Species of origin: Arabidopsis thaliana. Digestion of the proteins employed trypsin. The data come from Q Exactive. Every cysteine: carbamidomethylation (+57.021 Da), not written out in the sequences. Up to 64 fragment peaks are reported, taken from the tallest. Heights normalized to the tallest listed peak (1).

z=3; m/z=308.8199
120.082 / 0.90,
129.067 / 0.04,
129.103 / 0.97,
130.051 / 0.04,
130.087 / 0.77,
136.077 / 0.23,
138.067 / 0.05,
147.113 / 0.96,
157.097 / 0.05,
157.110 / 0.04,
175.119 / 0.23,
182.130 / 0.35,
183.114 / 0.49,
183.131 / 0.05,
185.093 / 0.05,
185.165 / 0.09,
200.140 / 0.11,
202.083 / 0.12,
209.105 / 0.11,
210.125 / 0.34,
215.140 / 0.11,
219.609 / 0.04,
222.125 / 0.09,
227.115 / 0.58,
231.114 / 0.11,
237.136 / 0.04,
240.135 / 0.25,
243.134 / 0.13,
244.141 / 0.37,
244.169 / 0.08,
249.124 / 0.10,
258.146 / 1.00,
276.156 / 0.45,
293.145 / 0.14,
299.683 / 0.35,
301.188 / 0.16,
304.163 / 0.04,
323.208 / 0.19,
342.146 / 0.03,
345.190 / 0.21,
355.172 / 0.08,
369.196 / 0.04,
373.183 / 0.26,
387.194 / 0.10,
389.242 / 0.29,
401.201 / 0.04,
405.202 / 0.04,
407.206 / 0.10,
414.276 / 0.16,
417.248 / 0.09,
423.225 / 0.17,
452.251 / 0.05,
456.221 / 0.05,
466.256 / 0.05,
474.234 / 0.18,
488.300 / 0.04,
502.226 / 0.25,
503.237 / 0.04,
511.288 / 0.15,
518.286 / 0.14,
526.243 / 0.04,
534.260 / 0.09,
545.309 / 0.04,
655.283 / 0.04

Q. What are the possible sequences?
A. SREEFEK, 0.98

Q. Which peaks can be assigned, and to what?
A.
147.113 → y1
276.156 → y2
423.225 → y3
244.141 → b2
373.183 → b3
502.226 → b4
129.103 → y1-H2O
130.087 → y1-NH3
258.146 → y2-H2O
534.260 → y4-H2O
227.115 → b2-NH3
355.172 → b3-H2O
345.190 → a3
474.234 → a4
120.082 → Imm-F

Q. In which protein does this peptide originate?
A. Protein AIG2 A (AIG2A, P54121), residues 153 to 159 (shared; other genes: 5).

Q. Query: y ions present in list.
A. y1, y2 and y3.

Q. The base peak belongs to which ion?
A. The ion at m/z 258.146 is y2-H2O, corresponding to the last 2 residues (EK), charge 1+ after loss of water.

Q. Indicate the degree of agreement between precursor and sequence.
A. Compared with the calculated m/z (308.8189), the error amounts to +3.2 ppm.